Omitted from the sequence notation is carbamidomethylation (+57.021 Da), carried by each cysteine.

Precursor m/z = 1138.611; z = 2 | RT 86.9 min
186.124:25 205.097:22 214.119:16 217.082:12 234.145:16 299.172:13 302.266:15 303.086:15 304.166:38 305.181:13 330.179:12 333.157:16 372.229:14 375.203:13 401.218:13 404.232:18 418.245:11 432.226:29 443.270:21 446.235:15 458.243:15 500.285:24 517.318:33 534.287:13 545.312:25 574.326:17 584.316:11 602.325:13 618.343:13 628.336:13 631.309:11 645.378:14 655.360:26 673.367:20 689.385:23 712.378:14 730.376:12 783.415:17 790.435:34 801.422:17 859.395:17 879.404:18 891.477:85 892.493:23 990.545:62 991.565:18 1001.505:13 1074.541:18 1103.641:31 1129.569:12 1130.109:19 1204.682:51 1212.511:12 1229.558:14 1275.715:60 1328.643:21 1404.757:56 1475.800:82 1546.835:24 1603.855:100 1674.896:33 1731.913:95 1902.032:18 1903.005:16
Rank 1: GFVAGLGAGAAEATLVTTAQETIK [confident]
Mods: none; Calculated monoisotopic mass: 2275.2060 Da; Share of listed intensity explained: 70%; Bonds covered: 18 of 23; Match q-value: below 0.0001; Measured neutral mass: 2275.207 Da; Residues whose order the peaks leave open: G1-F2, Q20-K24
Ions assigned: 205.097: b2; 299.172: int. AGLG; 304.166: b3; 375.203: b4; 404.232: a5; 432.226: b5; 517.318: a6; 545.312: b6; 584.316: b7-H2O; 602.325: b7; 618.343: y5; 655.360: b8-H2O; 673.367: b8; 689.385: y6; 712.378: b9-H2O; 730.376: b9; 783.415: b10-H2O; 790.435: y7; 801.422: b10; 891.477: y8; 990.545: y9; 1001.505: b12; 1103.641: y10; 1130.109: p-NH3^2; 1204.682: y11; 1275.715: y12; 1404.757: y13; 1475.800: y14; 1546.835: y15; 1603.855: y16; 1674.896: y17; 1731.913: y18; 1902.032: y20

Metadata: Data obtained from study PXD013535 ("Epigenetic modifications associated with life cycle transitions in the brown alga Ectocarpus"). organism=Ectocarpus siliculosus. Experimental condition: strain: Ec32; material: histones from isolated nuclei; extract: acid-extracted histones, SDS-PAGE gel band, protease digest. Protease used: trypsin. For these measurements the instrument was Q Exactive HF-X and fragmentation was done by HCD.